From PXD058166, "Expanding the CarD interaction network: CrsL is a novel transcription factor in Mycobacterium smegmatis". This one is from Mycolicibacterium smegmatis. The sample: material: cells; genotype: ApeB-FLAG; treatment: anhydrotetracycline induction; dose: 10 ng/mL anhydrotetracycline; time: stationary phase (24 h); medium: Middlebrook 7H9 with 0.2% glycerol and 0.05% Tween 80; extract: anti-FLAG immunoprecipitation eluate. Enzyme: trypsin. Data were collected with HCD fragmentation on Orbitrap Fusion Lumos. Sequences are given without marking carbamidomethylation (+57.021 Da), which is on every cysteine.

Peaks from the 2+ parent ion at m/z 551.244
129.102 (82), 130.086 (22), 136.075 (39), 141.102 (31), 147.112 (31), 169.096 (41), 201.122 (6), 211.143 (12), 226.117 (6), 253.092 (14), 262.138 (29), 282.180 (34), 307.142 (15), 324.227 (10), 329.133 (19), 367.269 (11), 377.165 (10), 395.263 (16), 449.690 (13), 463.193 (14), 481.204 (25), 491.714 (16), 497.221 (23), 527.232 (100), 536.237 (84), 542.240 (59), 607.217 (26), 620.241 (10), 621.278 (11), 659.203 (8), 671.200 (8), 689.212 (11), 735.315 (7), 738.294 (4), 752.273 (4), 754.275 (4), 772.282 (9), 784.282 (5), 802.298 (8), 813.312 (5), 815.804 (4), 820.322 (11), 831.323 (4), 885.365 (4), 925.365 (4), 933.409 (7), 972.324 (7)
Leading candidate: APILSDSSCK and an aluminium ion in place of three protons (+23.958 Da), position not fixed by the fragments (confidence 90%)
Precursor neutral mass: 1100.473 Da
Peak assignments:
* 129.10 = y1-H2O
* 542.24 = precursor-H2O^2
* 169.10 = b2
* 282.18 = b3
* 141.10 = a2
* 147.11 = y1
* 481.20 = y4
* 130.09 = y1-NH3
* 395.26 = b4
* 307.14 = y2
* 463.19 = y4-H2O
* 621.28 = b6
* 689.21 = y6-H2O
* 367.27 = a4
* 324.23 = PIL internal
* 802.30 = y7-H2O